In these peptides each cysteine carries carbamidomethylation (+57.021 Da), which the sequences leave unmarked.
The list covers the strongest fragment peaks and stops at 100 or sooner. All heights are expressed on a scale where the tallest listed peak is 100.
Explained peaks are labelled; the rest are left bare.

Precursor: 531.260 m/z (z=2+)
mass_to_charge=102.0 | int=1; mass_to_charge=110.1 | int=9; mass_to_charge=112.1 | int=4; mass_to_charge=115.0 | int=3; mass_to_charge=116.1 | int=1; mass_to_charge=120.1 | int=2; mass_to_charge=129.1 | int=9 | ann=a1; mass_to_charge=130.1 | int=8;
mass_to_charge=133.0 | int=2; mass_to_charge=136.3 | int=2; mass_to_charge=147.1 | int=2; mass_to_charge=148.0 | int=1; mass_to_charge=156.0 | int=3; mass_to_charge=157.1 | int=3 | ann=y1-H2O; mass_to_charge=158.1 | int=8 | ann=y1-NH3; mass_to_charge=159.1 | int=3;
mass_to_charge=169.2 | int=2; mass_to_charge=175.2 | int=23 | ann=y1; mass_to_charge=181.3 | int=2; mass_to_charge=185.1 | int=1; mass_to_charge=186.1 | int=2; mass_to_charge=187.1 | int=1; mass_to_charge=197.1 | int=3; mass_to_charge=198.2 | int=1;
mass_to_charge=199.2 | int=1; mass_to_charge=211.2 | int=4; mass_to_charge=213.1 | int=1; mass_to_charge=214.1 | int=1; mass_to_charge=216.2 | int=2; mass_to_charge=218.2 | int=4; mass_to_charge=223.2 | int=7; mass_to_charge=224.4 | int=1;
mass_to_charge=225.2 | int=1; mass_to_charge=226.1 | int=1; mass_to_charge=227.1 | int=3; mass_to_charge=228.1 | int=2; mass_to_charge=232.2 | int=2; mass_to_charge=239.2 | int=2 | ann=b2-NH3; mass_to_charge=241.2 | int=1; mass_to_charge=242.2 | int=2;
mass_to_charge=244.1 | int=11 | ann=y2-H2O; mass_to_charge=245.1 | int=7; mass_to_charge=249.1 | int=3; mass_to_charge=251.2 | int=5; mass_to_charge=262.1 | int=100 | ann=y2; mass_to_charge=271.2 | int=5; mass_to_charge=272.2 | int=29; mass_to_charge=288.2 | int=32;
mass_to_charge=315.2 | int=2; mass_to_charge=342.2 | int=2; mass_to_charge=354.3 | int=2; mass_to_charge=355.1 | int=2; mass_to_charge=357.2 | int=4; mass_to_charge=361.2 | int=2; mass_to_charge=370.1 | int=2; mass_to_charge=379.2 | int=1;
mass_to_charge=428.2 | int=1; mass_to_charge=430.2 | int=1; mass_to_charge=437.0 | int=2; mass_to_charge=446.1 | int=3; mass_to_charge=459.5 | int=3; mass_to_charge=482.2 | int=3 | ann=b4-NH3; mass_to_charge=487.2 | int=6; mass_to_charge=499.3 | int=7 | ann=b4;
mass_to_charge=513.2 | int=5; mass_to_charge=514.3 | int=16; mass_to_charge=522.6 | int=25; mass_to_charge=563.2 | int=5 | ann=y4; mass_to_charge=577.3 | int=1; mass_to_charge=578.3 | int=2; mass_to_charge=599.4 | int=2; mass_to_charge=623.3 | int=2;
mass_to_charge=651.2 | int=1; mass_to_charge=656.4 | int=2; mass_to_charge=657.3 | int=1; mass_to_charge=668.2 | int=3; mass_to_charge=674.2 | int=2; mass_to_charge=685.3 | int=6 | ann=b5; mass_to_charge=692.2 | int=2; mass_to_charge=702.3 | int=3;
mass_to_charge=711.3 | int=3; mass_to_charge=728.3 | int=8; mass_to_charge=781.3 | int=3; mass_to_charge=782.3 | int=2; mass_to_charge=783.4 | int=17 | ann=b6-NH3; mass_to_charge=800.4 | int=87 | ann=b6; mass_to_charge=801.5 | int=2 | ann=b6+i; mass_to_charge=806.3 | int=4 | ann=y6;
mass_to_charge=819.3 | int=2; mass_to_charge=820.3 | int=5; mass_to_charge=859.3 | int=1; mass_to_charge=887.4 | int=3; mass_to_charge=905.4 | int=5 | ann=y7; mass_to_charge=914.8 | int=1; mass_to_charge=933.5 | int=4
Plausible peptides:
#1 RVNEWDSR (firm, 99%)
Calculated mass: 1060.5050 Da
Explained intensity: 49%
Backbone bonds with an ion: 6 of 7
Measured neutral mass: 1060.505 Da

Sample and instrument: Digestion was done with trypsin. What were the spectra measured on? Orbitrap Fusion Lumos. Fragment m/z values are accurate only to about 0.5.